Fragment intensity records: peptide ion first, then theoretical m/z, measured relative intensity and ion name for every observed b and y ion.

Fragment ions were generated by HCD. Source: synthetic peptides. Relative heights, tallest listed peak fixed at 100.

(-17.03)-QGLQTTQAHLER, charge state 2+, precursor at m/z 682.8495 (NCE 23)
175.119   44% [y1]
282.145   24% [b3]
304.162   57% [y2]
377.204   3% [y6 2+]
410.203   56% [b4]
417.246   71% [y3]
427.728   12% [y7 2+]
478.251   41% [y8 2+]
511.251   53% [b5]
542.281   38% [y9 2+]
554.305   100% [y4]
598.823   17% [y10 2+]
612.299   7% [b6]
625.342   99% [y5]
627.333   2% [y11 2+]
740.357   8% [b7]
753.400   77% [y6]
811.394   29% [b8]
854.448   90% [y7]
948.453   31% [b9]
955.496   80% [y8]
1061.537   23% [b10]
1083.554   4% [y9]
1190.580   23% [b11]

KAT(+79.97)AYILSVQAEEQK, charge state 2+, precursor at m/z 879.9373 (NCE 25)
147.113   9% [y1]
200.139   21% [b2]
275.171   21% [y2]
381.153   20% [b3]
404.214   19% [y3]
452.190   19% [b4]
533.257   12% [y4]
604.294   29% [y5]
615.254   34% [b5]
728.338   69% [b6]
732.352   40% [y6]
841.422   59% [b7]
918.453   92% [y8]
1027.522   24% [b9]
1031.537   100% [y9]
1144.621   79% [y10]
1155.581   19% [b10]
1307.684   63% [y11]
1378.721   50% [y12]

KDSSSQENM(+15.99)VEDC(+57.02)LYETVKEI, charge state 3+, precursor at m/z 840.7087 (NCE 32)
132.102   19% [y1]
244.129   13% [b2]
261.145   9% [y2]
331.161   12% [b3]
389.239   100% [y3]
418.193   9% [b4]
438.688   16% [b8 2+]
488.308   16% [y4]
505.225   12% [b5]
512.206   91% [b9 2+]
561.740   9% [b10 2+]
589.356   25% [y5]
626.262   6% [b11 2+]
633.284   19% [b6]
683.775   7% [b12 2+]
718.398   23% [y6]
762.326   30% [b7]
876.369   29% [b8]
881.461   36% [y7]
994.546   7% [y8]
1023.405   28% [b9]
1122.473   13% [b10]
1154.576   9% [y9]
1269.603   12% [y10]
1398.646   6% [y11]